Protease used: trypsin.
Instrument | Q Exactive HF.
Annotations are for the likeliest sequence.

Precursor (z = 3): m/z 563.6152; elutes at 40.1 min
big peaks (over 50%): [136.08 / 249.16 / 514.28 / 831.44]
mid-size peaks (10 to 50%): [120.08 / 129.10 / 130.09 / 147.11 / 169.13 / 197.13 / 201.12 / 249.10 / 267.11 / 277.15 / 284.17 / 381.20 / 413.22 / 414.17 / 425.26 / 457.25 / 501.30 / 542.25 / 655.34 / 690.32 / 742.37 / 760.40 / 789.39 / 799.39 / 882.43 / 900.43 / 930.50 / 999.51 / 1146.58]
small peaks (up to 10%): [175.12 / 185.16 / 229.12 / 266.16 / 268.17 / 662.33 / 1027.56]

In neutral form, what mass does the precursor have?
That works out to 1687.824 Da: (m/z − 1.00728) × 3.

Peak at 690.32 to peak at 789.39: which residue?
Measured gap 99.07 versus residue mass 99.07: a match to valine (V).

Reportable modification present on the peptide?
No.

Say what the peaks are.
147.11 y1
284.17 y2
413.22 y3
542.25 y4
655.34 y5
742.37 y6
799.39 y7
900.43 y8
999.51 y9
1146.58 y10
277.15 b2
690.32 b5
789.39 b6
129.10 y1-H2O
130.09 y1-NH3
266.16 y2-H2O
882.43 y8-H2O
249.16 a2
662.33 a5
201.12 int(VT)
249.10 int(EH-H2O)
267.11 int(EH)
120.08 immonium F
136.08 immonium Y

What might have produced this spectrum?
YIEHFVTGSLEEHK [confident, 99%]
Probably mixed in: VPVAC(+57.02)VPTGVK, 2+, precursor 563.82. Ions: b2 197.13, y5 501.30, y7 760.40, y8 831.44, y9 930.50, y10 1027.56